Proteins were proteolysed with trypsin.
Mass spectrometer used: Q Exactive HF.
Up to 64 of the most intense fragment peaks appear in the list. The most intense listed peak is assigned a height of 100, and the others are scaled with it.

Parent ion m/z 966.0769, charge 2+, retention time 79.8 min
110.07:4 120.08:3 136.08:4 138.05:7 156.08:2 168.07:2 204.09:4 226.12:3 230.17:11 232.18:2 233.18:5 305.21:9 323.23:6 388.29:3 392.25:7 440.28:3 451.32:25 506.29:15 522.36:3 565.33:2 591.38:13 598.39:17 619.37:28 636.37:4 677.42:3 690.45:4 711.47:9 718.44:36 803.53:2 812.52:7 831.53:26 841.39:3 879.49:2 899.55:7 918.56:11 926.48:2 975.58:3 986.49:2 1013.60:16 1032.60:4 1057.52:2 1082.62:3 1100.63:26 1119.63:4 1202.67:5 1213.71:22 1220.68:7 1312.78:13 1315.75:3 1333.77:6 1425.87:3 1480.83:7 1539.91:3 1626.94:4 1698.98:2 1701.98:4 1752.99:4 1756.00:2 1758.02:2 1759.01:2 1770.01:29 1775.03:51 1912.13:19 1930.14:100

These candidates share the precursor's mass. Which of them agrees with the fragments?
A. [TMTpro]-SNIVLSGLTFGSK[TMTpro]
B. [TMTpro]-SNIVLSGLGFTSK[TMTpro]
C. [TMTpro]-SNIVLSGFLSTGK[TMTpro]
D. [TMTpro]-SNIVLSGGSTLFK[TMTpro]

Final answer: D, [TMTpro]-SNIVLSGGSTLFK[TMTpro]. Matching the b and y ions to the spectrum gives 15 for A, 15 for B, 15 for C and 23 for D.

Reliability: near certain
Peaks accounted for:
ion	m/z
Imm-F	120.08
tag ion	305.21
b1	392.25
y1	451.32
b2	506.29
a3	591.38
y2	598.39
b3	619.37
a4	690.45
y3	711.47
b4	718.44
a5	803.53
y4	812.52
b5	831.53
y5	899.55
b6	918.56
b7	975.58
y7	1013.60
b8	1032.60
y8-H2O	1082.62
y8	1100.63
b9	1119.63
b10-H2O	1202.67
y9	1213.71
b10	1220.68
y10	1312.78
b11-H2O	1315.75
b11	1333.77
y11	1425.87
b12	1480.83
y12	1539.91